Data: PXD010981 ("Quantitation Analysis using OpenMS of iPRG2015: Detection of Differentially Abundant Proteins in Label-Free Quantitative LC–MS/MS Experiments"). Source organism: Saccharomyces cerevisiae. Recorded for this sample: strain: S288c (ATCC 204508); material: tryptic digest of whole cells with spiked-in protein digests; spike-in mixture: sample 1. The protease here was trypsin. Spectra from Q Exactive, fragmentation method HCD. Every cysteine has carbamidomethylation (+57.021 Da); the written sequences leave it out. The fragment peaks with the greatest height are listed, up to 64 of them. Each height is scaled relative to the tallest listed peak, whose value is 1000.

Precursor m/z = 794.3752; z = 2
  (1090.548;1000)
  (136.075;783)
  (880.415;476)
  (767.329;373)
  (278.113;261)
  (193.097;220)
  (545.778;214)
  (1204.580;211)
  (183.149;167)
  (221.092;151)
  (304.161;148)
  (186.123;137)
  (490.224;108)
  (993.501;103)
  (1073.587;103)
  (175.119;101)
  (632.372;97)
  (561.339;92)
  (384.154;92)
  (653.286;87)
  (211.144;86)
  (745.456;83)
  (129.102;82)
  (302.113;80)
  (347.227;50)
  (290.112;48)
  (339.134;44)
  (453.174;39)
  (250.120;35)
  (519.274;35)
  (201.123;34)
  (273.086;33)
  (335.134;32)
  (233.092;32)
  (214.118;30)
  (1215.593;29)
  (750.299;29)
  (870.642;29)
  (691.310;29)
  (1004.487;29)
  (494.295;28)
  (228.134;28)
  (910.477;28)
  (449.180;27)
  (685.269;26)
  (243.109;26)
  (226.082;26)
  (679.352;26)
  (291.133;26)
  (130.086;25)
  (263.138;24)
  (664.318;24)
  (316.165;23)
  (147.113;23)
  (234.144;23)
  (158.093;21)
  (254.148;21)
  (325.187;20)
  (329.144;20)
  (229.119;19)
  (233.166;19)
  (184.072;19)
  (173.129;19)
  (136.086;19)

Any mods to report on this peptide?
No, none to report.

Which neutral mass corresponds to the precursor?
1586.736 Da, i.e. (m/z − 1.00728) × 2.

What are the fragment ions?
y1 +R 175.119; y2 +E 304.161; y4 +GE 490.224; y5 +Y 653.286; y6 +N 767.329; y7 +L 880.415; y8 +I 993.501; y9 +P 1090.548; y9^2 545.778; b2 +GY 221.092; b3 +Y 384.154; y1-NH3 158.093; y6-NH3 750.299; b6-NH3 691.310; a2 193.097; internal PI-CO 183.149; internal PI 211.144; internal LN 228.134; internal YN-CO 250.120; internal YN 278.113; internal NPI 325.187; internal NYG 335.134; immonium Y 136.075

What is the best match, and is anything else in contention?
GYYNPILNYGEER
How sure: near certain
Close rivals: none

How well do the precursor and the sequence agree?
Theory gives m/z 794.3755; the error is then -0.4 ppm.

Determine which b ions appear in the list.
b2 and b3.

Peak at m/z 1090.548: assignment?
The ion at m/z 1090.548 is y9, corresponding to the last 9 residues (PILNYGEER), charge 1+.